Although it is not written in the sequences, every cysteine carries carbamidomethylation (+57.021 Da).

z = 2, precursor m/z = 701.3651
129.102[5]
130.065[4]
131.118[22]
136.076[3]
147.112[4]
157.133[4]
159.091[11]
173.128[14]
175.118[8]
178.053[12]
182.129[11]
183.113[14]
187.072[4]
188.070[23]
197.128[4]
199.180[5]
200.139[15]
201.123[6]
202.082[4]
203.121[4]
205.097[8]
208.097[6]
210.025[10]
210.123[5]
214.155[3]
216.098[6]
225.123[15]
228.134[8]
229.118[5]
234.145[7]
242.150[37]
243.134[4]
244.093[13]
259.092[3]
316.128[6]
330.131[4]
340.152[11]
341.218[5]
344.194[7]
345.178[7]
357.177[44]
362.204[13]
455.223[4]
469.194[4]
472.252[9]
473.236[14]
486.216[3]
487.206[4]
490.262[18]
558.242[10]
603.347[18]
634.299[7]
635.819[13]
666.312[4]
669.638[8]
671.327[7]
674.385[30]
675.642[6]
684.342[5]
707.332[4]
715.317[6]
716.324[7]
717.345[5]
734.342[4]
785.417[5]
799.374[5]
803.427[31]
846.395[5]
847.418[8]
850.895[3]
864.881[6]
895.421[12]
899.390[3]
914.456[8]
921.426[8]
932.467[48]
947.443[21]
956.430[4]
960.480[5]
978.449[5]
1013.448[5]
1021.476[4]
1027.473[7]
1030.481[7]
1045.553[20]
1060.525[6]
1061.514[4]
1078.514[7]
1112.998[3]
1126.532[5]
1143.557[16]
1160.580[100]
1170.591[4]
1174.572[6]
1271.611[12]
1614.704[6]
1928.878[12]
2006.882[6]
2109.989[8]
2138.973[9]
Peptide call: LQDLEEALQQSK
Reliability: secure
Theoretical neutral mass: 1400.7147 Da
Mass error: +0.7 ppm
Explained intensity: 53%
Neutral mass: 1400.716 Da
Labelled peaks: 129.102 y1-H2O, 147.112 y1, 201.123 int DL-CO, 214.155 a2, 216.098 int QS, 225.123 b2-NH3, 229.118 int DL, 234.145 y2, 242.150 b2, 243.134 int LE, 244.093 int QD, 259.092 int EE, 330.131 int EEA, 340.152 b3-NH3, 344.194 y3-H2O, 345.178 y3-NH3, 357.177 b3, 362.204 y3, 472.252 y4-H2O, 473.236 y4-NH3, 487.206 int DLEE, 490.262 y4, 603.347 y5, 635.819 y11-H2O 2+, 674.385 y6, 785.417 y7-H2O, 803.427 y7, 914.456 y8-H2O, 932.467 y8, 1045.553 y9, 1143.557 y10-NH3, 1160.580 y10, 1271.611 y11-NH3

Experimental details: The sample analysed here came from Mus musculus. The sample: strain: EGFP-SSC cell line; material: spermatogonial stem cell lysate; treatment: H3K9me2 peptide bait; time: 48 h differentiation co-culture; extract: biotin-streptavidin peptide pull-down, on-bead digest. The peptides result from digestion with trypsin. The instrument used was Orbitrap Fusion Lumos. Fragment m/z values are singly charged equivalents where a charge could be assigned, and as recorded otherwise.